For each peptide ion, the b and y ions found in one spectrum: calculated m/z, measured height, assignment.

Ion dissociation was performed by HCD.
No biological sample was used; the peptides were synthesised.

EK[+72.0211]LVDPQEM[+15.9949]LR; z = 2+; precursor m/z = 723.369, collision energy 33
175.119	9	y1
288.203	3	y2
330.166	44	b2
395.200	8	y6(2+)
435.238	5	y3
443.250	25	b3
452.713	2	y7(2+)
542.318	2	b4
564.281	5	y4
692.340	3	y5
789.392	100	y6
904.419	39	y7
1003.488	27	y8
1116.572	25	y9

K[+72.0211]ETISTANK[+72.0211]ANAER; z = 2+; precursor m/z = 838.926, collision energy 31
175.119	100	y1
304.162	6	y2
330.166	51	b2
375.199	9	y3
431.214	85	b3
489.242	15	y4
560.279	51	y5
567.281	3	y10(2+)
732.377	5	b6
760.395	4	y6
803.415	3	b7
874.438	26	y7
945.475	29	y8
1046.522	38	y9
1133.555	89	y10
1246.639	27	y11
1347.686	24	y12
1373.691	2	b12

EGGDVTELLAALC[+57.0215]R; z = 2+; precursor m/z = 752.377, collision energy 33
175.119	100	y1
187.071	53	b2
244.093	23	b3
359.120	19	b4
458.188	31	b5
559.236	71	b6
914.447	16	b9
945.519	81	y8

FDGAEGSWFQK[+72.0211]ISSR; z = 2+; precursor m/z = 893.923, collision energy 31
175.119	77	y1
262.151	26	y2
263.103	41	b2
320.124	92	b3
349.183	100	y3
391.161	40	b4
462.267	57	y4
520.204	20	b5
562.298	10	y8(2+)
577.225	5	b6
662.383	30	y5
664.257	2	b7
734.365	4	y12(2+)
790.442	65	y6
937.510	71	y7
1123.589	65	y8
1210.621	32	y9
1267.643	94	y10
1396.686	29	y11
1524.744	8	y13
1612.728	2	b14

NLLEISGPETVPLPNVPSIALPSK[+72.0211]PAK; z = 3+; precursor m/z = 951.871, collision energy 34
147.113	9	y1
228.134	22	b2
315.203	32	y3
341.218	27	b3
470.261	29	b4
515.319	7	y4
583.345	9	b5
590.850	7	y11(2+)
602.351	4	y5
699.404	93	y6
812.488	20	y7
883.525	28	y8
996.609	8	y9
1015.580	4	y19(2+)
1054.542	5	b10
1083.641	13	y10
1153.610	7	b11
1180.694	100	y11
1279.762	4	y12
1490.858	13	y14
1700.995	7	y16

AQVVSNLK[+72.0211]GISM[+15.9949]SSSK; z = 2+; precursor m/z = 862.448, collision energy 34
147.113	4	y1
200.103	100	b2
234.145	6	y2
299.171	53	b3
321.177	7	y3
398.240	6	b4
408.209	7	y4
485.272	4	b5
555.244	4	y5
642.276	25	y6
712.399	9	b7
755.360	4	y7
812.382	40	y8
1012.498	26	y9
1125.582	10	y10
1239.625	5	y11
1326.657	28	y12
1425.725	13	y13
1524.794	6	y14

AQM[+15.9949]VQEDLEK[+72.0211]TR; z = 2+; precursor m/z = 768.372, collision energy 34
175.119	100	y1
200.103	36	b2
276.167	10	y2
347.138	30	b3
446.207	5	b4
476.283	11	y3
605.325	12	y4
718.409	18	y5
732.854	8	y11(2+)
833.436	19	y6
962.479	28	y7
1090.537	27	y8
1189.606	18	y9
1336.641	9	y10

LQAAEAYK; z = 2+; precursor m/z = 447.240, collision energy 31
147.113	18	y1
242.150	39	b2
291.150	1	y5(2+)
310.176	24	y2
313.187	4	b3
326.669	1	y6(2+)
381.213	23	y3
390.698	4	y7(2+)
510.256	9	y4
513.267	1	b5
581.293	16	y5
652.330	100	y6
780.389	19	y7

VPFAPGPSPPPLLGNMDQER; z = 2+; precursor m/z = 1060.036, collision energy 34
175.119	28	y1
197.128	19	b2
344.197	16	b3
415.234	29	b4
432.220	23	y3
569.308	7	b6
635.316	34	y11(2+)
683.843	59	y12(2+)
753.393	6	b8
849.352	21	y7
852.922	55	y16(2+)
888.441	11	y17(2+)
962.436	15	y8
1172.573	31	y10
1269.626	61	y11
1366.678	100	y12
1550.763	17	y14
1607.785	20	y15
1687.851	7	b17
1704.837	62	y16
1922.943	9	y18

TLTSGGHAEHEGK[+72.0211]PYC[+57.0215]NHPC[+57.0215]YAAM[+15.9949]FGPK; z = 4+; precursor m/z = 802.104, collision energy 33
147.113	18	y1
215.139	100	b2
244.166	44	y2
301.187	31	y3
316.187	17	b3
448.255	25	y4
689.323	12	b13(2+)
737.365	8	y7
900.428	11	y8
1024.948	11	b18(2+)
1177.523	16	b12
1377.639	8	b13